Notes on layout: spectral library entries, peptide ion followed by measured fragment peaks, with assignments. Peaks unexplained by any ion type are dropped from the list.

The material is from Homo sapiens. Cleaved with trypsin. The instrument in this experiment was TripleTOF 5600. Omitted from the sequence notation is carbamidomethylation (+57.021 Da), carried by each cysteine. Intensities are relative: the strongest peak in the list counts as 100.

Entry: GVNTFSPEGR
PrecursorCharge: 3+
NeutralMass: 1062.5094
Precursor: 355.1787
Mz: [120.08,129.10,157.10,175.12,198.09,216.10,229.62,232.14,344.16,346.67,361.19,372.19,441.22,445.22,458.23,501.25,545.27,692.34]
ab: [26,58,16,20,12,32,68,27,14,52,23,21,24,14,100,18,47,38]
ann: ["immonium F","a2","b2","y1","NT-H2O internal","NT internal","y4^2","y2","y3-NH3","y6^2","y3","b4","y4-NH3","y8-H2O^2","y4","b5-H2O","y5","y6"]
Confidence: 99%

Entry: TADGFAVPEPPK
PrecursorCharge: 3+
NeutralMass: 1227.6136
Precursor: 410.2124
Mz: [120.08,147.11,244.16,284.16,341.21,470.26,474.20,492.20,535.25,545.24,549.30,555.28,563.24,567.30]
ab: [20,14,38,39,70,17,14,23,18,41,13,17,68,100]
ann: ["immonium F","y1","y2","y5^2","y3","y4","b5-H2O","b5","a6","b6-H2O","y5-H2O","y11-H2O^2","b6","y5"]
Confidence: 99%

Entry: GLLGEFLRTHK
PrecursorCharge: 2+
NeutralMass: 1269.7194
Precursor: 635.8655
Mz: [86.10,143.12,256.20,284.20,447.22,470.27,930.50,987.53,987.56,1082.60,1100.60]
ab: [17,51,100,28,25,18,20,88,14,10,32]
ann: ["immonium L/I","a2","a3","b3","LGEF internal","b5","y7","y8","b9","y9-H2O","y9"]
Confidence: 95%

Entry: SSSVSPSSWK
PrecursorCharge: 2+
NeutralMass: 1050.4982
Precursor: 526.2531
Mz: [157.06,175.07,244.10,262.11,333.20,343.16,420.22,430.22,507.25,604.31,673.33,691.34,859.43,877.43]
ab: [10,17,26,9,17,20,16,39,13,77,9,100,11,19]
ann: ["b2-H2O","b2","b3-H2O","b3","y2","b4-H2O","y3","y8-H2O^2","y4","y5","y6-H2O","y6","y8-H2O","y8"]
Confidence: 99%